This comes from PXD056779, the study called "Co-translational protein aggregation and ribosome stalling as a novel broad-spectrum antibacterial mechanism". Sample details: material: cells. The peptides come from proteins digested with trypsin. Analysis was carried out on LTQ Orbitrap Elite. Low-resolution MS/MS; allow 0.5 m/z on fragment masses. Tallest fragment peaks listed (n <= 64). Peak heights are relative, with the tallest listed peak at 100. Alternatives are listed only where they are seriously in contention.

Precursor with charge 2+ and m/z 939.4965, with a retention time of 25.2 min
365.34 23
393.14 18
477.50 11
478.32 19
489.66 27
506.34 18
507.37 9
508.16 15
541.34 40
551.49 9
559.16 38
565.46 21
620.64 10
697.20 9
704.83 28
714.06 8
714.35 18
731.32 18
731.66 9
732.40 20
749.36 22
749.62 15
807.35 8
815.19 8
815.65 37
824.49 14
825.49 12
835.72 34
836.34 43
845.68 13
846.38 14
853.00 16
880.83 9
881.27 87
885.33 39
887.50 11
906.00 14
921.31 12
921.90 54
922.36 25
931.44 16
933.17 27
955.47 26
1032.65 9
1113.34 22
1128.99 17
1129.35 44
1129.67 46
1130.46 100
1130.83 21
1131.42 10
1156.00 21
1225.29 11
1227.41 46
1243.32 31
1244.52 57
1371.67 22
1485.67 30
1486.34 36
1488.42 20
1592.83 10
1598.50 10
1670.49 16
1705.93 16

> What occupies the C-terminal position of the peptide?
Arginine [R].

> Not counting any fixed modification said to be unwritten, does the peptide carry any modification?
Yes, namely carbamidomethylation on C10.

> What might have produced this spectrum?
AHALNKNPQC(+57.02)GQASLIR
Estimated confidence: near certain
Lower-ranked matches: none in contention

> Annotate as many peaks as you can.
559.16 [y5]; 1032.65 [y9]; 1129.67 [y10 +P]; 565.46 [y10^2]; 1243.32 [y11 +N]; 1371.67 [y12 +K]; 1485.67 [y13 +N]; 835.72 [y15^2 +AL]; 393.14 [b4]; 749.36 [b7 +NKN]; 846.38 [b8 +P]; 731.32 [b7-H2O]; 732.40 [b7-NH3]